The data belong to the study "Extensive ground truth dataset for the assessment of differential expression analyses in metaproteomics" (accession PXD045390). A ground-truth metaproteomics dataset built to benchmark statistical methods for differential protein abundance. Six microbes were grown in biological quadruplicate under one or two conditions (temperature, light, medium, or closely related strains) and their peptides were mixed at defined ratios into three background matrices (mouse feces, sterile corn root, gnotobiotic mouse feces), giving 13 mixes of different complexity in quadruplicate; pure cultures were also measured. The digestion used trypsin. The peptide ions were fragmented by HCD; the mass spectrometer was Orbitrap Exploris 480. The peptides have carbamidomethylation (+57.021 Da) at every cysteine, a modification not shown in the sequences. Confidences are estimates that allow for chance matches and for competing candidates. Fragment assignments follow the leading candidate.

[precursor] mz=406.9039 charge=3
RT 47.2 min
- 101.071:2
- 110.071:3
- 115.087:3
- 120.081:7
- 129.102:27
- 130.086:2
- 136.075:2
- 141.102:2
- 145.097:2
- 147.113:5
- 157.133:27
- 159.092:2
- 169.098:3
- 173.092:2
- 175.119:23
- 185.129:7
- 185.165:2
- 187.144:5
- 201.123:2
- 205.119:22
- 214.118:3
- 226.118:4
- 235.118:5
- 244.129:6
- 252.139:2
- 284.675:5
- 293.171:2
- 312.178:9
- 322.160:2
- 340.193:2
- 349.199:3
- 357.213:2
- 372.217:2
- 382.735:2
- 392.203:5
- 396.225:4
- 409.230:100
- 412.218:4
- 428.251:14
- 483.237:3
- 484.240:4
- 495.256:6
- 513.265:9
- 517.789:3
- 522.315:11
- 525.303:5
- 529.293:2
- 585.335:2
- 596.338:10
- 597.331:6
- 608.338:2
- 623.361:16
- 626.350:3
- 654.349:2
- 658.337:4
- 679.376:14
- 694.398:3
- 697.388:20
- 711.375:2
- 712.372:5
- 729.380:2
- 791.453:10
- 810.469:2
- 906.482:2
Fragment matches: 175.119: y1+ +R; 312.178: y2+ +H; 409.230: y3+ +P; 205.119: y3++; 522.315: y4+ +L; 623.361: y5+ +T; 694.398: y6+ +A; 791.453: y7+ +P; 396.225: y7++; 906.482: y8+ +D; 517.789: y9++ +K; 185.129: b2+ +AI; 428.251: b4+ +KD; 525.303: b5+ +P; 596.338: b6+ +A; 697.388: b7+ +T; 349.199: b7++; 810.469: b8+ +L; 392.203: y3-NH3+; 679.376: b7-H2O+; 340.193: b7-H2O++; 157.133: a2+; 141.102: int. PA-CO; 145.097: int. AT-CO; 169.098: int. PA; 173.092: int. AT; 235.118: int. PH; 244.129: int. KD; 357.213: int. IKD; 412.218: int. KDPA; 110.071: Imm-H
Best match: AIKDPATLPHR
How sure: confident
Formula: C54H91N17O15; Mass error: +1.5 ppm; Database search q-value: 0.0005